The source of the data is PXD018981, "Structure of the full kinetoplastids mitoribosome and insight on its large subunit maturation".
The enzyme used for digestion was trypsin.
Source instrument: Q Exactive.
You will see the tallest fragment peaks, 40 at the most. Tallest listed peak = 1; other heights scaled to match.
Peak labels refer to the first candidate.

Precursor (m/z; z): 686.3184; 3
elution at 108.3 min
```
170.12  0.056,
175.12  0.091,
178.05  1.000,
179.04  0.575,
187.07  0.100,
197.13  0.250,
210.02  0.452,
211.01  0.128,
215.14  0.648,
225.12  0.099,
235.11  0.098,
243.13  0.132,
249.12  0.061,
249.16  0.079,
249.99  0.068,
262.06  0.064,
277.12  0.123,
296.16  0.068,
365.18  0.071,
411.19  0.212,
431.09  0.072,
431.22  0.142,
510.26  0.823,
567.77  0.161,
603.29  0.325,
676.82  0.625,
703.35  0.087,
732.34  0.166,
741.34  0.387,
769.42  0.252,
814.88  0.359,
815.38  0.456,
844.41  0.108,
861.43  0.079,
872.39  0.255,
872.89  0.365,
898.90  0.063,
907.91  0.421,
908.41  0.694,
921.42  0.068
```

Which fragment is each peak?
y1 +R at 175.12, y8 at 861.43, y8(2+) at 431.22, y10(2+) +GT at 510.26, y11(2+) +D at 567.77, y12(2+) +A at 603.29, y13(2+) +F at 676.82, y14(2+) +E at 741.34, y15(2+) +F at 814.88, y16(2+) +D at 872.39, y17(2+) +A at 907.91, b2 +EI at 243.13, y8-17 at 844.41, y14-18(2+) at 732.34, y17-18(2+) at 898.90, b2-18 at 225.12, b3-18 at 296.16, b4-18 at 411.19, a2 at 215.14, internal AD at 187.07, internal FE-28 at 249.12, internal FE at 277.12, y15(2+) isotope at 815.38, y16(2+) isotope at 872.89, y17(2+) isotope at 908.41

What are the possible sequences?
EIADFEFADGTPASMSGRR [confident]

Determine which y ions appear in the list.
y1, y8, y10, y11, y12, y13, y14, y15, y16 and y17.

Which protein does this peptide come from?
Uncharacterized protein (C3747_37g241, A0A2V2X6K5, Trypanosoma cruzi), residues 87 to 105; the same sequence is also encoded elsewhere (other genes: 2).